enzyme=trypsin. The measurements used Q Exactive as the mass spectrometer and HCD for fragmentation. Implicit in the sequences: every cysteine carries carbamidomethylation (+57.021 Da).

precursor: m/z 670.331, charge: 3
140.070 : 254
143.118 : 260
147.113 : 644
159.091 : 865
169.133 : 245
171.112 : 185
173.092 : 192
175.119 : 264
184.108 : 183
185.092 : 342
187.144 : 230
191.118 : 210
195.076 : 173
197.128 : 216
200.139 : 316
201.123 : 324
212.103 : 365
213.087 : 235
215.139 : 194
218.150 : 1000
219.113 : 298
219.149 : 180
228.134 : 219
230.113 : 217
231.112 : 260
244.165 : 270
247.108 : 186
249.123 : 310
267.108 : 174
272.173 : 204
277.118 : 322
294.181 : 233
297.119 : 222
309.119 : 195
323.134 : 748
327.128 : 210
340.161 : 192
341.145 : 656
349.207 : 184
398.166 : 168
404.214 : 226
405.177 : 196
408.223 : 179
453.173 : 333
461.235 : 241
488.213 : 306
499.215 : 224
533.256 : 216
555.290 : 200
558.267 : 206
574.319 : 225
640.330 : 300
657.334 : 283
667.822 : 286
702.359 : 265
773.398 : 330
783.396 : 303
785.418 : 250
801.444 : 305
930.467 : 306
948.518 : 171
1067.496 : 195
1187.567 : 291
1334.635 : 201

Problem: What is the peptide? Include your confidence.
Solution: QTQFAVFEQFIHEADAK
How sure: 99%

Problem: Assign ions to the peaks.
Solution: 147.113 y1, 218.150 y2, 404.214 y4, 533.256 y5, 783.396 y7, 930.467 y8, 1187.567 y10, 1334.635 y11, 667.822 y11²⁺, 230.113 b2, 200.139 y2-H2O, 201.123 y2-NH3, 212.103 b2-H2O, 213.087 b2-NH3, 340.161 b3-H2O, 341.145 b3-NH3, 488.213 b4-NH3, 558.267 b5-H2O, 657.334 b6-H2O, 405.177 int FEQ, 453.173 int HEAD

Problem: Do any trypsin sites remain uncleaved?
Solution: None present.

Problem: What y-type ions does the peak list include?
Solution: y1, y2, y4, y5, y7, y8, y10 and y11.